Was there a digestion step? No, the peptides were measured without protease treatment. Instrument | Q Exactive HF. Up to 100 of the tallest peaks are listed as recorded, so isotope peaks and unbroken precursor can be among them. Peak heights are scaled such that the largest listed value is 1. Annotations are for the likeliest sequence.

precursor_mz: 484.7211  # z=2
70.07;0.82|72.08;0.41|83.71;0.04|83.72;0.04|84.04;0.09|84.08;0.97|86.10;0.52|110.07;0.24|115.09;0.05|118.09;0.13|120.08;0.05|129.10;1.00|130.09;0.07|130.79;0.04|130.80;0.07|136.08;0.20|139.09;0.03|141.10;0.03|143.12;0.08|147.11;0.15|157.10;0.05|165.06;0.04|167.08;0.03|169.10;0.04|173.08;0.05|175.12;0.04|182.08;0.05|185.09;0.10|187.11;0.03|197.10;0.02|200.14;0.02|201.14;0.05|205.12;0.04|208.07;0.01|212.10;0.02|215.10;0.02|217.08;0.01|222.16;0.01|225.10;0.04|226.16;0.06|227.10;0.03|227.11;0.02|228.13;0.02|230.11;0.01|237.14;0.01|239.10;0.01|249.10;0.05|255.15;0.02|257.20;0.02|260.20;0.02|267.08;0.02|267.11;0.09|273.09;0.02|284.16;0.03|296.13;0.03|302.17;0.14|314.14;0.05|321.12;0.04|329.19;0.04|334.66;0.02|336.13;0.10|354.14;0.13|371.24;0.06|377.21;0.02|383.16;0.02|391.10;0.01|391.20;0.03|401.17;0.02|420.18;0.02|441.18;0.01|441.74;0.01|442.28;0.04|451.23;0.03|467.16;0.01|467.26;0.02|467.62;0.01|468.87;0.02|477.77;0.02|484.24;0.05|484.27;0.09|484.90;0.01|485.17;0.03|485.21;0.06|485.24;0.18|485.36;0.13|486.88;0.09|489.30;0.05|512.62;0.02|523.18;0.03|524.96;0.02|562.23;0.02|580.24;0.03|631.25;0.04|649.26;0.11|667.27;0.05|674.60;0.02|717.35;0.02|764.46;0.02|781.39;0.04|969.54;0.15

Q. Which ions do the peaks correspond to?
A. y1 118.09 | y2 205.12 | y3 302.17 | b2 267.11 | b3 354.14 | b5 580.24 | b6 667.27 | y2-H2O 187.11 | y3-H2O 284.16 | b2-H2O 249.10 | b3-H2O 336.13 | b5-H2O 562.23 | b6-H2O 649.26 | SPE-H2O internal 296.13 | SPE internal 314.14 | SPES internal 401.17 | imm(P) 70.07 | imm(V) 72.08 | imm(E-H2O) 84.04 | imm(H) 110.07

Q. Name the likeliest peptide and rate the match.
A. EHSPESPSV - 99%

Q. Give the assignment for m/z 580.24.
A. The peak at m/z 580.24 is b5: the first 5 residues (EHSPE), charge 1+.

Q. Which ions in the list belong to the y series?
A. y1, y2 and y3.